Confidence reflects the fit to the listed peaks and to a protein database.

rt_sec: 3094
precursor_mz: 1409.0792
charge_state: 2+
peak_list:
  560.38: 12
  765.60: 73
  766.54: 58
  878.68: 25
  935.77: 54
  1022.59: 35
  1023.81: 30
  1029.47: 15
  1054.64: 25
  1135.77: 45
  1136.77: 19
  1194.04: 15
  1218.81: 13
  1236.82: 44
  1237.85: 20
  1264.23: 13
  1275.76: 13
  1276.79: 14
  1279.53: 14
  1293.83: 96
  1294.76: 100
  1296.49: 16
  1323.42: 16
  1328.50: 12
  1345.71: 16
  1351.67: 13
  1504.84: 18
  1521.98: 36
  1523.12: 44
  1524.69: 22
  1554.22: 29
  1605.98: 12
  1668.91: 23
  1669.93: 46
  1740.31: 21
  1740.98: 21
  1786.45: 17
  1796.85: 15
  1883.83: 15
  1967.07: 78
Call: TSEDGSDC[+57.0215]PEAM[+15.9949]DLGTLSGIGTLDGFR
Confidence: probable
Modified residues: carbamidomethylation on C8 and oxidation on M12
Calculated mass: 2816.2117 Da
Share of listed intensity explained: 50%
Protein: Fibrinogen alpha chain (FGA, P02671)
Location: 484-510
Neutral mass: 2816.144 Da
Order not shown by the fragments: T1-A11, D13-L14, G21-R27
Annotated peaks: 765.60 -> y7, 878.68 -> y8, 935.77 -> y9, 1022.59 -> y10, 1054.64 -> y20-H2O 2+, 1135.77 -> y11, 1136.77 -> y11 M+1, 1218.81 -> y12-H2O, 1236.82 -> y12, 1237.85 -> y12 M+1, 1275.76 -> y13-H2O, 1276.79 -> y13-NH3, 1279.53 -> b12-NH3, 1293.83 -> y13, 1296.49 -> b12, 1504.84 -> y15-NH3, 1521.98 -> y15, 1524.69 -> b14, 1668.91 -> y16

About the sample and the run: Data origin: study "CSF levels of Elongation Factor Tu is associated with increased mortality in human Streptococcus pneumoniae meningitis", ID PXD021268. Organism(s): Homo sapiens. The sample: material: cerebrospinal fluid; clinical group: pneumococcal meningitis; time: hospital admission, before antibiotics. The peptides result from digestion with trypsin. Acquisition details: instrument LTQ Orbitrap, fragmentation CID. Fragment tolerance: 0.5 m/z.